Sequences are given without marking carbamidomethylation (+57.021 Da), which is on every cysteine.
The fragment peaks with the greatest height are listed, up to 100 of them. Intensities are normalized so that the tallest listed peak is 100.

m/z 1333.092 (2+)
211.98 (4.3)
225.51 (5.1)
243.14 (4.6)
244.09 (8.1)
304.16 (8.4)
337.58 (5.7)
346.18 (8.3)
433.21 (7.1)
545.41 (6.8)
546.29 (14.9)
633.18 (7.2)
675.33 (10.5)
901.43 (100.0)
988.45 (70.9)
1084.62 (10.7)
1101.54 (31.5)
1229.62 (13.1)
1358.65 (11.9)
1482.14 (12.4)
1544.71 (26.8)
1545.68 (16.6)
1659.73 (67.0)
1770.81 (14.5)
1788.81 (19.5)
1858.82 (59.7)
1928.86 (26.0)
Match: YSLENEAAQDGEEQLSPEELEER
Estimated confidence: 0.99
Modifications: none | Intensity explained: 77% | Species: Candida albicans | Observed mass: 2664.169 Da | Order not fixed by the main ion series: Y1-A7, A8-Q9, G11-E12, P17-E18, E22-R23
Annotation: {"LE internal": 243.14, "EN internal": 244.09, "y2": 304.16, "b3-H2O": 346.18, "y3": 433.21, "y4": 546.29, "y5": 675.33, "y7": 901.43, "y8": 988.45, "y9": 1101.54, "y10": 1229.62, "y11": 1358.65, "y13": 1544.71, "y14": 1659.73, "y16": 1858.82}

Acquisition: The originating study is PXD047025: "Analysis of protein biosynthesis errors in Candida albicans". The sample originates from Candida albicans. Proteins were proteolysed with trypsin. Which instrument? Q Exactive.